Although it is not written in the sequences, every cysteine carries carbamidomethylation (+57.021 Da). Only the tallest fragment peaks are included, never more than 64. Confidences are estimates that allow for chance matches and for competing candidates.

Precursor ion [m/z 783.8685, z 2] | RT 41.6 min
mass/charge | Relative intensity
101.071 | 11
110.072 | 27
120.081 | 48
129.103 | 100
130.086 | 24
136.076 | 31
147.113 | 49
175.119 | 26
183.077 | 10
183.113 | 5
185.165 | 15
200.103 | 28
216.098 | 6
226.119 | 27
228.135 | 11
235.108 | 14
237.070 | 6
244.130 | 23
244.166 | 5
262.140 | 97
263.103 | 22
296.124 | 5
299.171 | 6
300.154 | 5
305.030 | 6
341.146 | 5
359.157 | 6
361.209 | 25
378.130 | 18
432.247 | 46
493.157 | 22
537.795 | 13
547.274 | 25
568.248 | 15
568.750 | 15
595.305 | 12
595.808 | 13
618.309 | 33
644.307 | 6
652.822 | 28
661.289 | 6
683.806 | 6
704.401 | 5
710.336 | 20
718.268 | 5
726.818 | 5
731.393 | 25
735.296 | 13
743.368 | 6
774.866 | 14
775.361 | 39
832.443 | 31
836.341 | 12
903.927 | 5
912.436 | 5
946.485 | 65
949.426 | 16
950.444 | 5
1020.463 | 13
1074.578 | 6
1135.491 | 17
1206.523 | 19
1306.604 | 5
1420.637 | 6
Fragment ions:
147.113: y1 +K
262.140: y2 +D
361.209: y3 +V
432.247: y4 +A
547.274: y5 +D
618.309: y6 +A
731.393: y7 +L
832.443: y8 +T
946.485: y9 +N
1074.578: y10 +K
537.795: y10++
595.305: y11++ +D
652.822: y12++ +D
710.336: y13++ +D
263.103: b2 +FD
378.130: b3 +D
493.157: b4 +D
735.296: b6 +KN
836.341: b7 +T
949.426: b8 +L
1020.463: b9 +A
1135.491: b10 +D
568.248: b10++
1206.523: b11 +A
1420.637: b13 +VD
129.103: y1-H2O
130.086: y1-NH3
244.130: y2-H2O
718.268: b6-NH3
235.108: a2
774.866: p-H2O++
775.361: p-NH3++
216.098: int(NT)
300.154: int(LAD)
359.157: int(DDK)
120.081: F immonium
568.750: b10++ isotope
595.808: y11++ isotope
Likeliest peptide: FDDDKNTLADAVDK - 99%
Modified residues: none
Matched intensity: 77%
From protein: Transformation/transcription domain-associated protein (TRRAP, Q9Y4A5)
Position in protein: 3208-3221

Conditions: organism=Homo sapiens. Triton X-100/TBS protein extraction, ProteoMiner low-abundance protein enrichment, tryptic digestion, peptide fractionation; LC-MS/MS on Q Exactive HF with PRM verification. Ion dissociation was performed by HCD.